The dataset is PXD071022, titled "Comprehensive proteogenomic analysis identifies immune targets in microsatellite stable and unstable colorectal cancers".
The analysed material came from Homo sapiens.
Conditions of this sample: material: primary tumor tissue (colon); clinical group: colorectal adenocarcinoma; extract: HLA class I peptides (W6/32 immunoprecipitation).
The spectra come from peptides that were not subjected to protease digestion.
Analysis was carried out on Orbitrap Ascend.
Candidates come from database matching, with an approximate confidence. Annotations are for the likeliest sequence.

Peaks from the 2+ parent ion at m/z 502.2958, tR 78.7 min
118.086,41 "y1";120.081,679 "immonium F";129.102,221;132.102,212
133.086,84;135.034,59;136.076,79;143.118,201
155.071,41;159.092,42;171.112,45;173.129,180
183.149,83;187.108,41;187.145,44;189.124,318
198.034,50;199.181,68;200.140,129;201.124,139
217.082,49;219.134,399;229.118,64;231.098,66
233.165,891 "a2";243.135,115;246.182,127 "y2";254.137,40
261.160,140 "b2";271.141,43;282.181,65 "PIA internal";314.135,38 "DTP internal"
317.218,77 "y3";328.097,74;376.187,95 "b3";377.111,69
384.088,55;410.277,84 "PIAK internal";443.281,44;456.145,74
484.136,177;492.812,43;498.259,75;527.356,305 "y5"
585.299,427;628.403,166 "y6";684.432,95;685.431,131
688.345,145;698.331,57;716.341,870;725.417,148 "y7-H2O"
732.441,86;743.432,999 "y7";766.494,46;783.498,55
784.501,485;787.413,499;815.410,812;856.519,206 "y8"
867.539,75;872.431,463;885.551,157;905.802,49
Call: FLDTPIAKV
Est. probability: 99%
Modified residues: none
Precursor error: +2.1 ppm
Backbone bonds with an ion: 7 of 8
Taxon: Homo sapiens
Measured neutral mass: 1002.577 Da
Order not shown by the fragments: P5-I6